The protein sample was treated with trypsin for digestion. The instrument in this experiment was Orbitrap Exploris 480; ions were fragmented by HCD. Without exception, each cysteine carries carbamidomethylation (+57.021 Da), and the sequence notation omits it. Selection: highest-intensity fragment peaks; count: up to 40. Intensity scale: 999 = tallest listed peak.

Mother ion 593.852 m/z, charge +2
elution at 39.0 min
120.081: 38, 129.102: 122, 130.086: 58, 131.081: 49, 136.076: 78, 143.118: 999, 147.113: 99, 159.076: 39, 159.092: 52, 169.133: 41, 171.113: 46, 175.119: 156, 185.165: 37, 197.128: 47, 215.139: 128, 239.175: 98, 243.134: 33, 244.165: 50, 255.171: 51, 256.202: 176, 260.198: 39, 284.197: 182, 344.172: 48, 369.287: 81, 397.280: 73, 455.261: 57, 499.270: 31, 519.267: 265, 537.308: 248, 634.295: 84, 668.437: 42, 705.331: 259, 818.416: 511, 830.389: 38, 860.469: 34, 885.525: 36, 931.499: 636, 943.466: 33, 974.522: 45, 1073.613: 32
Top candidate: LK(me)ILADSAWR
Estimated confidence: fairly high, 90%
Competing matches: none
Elemental formula: C55H91N15O14 | Intensity explained: 54% | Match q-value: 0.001 | Neutral mass: 1185.689 Da
Peak assignments: 131.08 internal SA-CO, 159.08 internal SA, 159.09 Imm-W, 175.12 y1, 239.18 b2-NH3, 256.20 b2, 344.17 y2-NH3, 369.29 b3, 519.27 y4, 537.31 y9^2, 634.30 y5, 668.44 b6, 705.33 y6, 818.42 y7, 931.50 y8, 1073.61 y9